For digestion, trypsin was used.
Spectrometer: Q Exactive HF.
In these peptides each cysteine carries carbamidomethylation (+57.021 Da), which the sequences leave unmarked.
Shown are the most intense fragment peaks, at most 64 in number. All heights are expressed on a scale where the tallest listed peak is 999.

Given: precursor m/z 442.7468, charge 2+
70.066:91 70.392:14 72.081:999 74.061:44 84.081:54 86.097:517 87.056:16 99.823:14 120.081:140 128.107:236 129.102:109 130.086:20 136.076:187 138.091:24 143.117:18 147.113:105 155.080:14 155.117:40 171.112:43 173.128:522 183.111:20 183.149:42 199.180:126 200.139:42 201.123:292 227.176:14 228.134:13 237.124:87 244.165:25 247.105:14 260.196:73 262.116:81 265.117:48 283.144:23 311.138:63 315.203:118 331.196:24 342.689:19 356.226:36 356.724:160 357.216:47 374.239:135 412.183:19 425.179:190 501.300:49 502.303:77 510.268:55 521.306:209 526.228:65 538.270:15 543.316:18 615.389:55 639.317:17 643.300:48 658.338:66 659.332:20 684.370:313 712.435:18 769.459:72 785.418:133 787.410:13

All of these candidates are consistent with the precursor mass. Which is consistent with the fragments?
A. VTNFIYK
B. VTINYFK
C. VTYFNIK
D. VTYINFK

Chosen: C (VTYFNIK). Ion types: b and y; matched: 5 for A, 5 for B, 8 for C and 6 for D.

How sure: 99%
Peak identities:
- y(1), 147.113
- y(2), 260.196
- y(3), 374.239
- y(4), 521.306
- y(5), 684.370
- y(5)++, 342.689
- y(6), 785.418
- b(2), 201.123
- y(1)-H2O, 129.102
- y(1)-NH3, 130.086
- y(3)-H2O, 356.226
- y(3)-NH3, 357.216
- b(2)-H2O, 183.111
- a(2), 173.128
- internal-NI-CO, 200.139
- internal-NI, 228.134
- internal-TY-CO, 237.124
- internal-TY-H2O, 247.105
- internal-FN, 262.116
- internal-TY, 265.117
- internal-YF-CO, 283.144
- internal-YF, 311.138
- internal-TYF, 412.183
- internal-YFN, 425.179
- internal-TYFN, 526.228
- V immonium, 72.081
- T immonium, 74.061
- K-NH3 immonium, 84.081
- L/I immonium, 86.097
- N immonium, 87.056
- F immonium, 120.081
- Y immonium, 136.076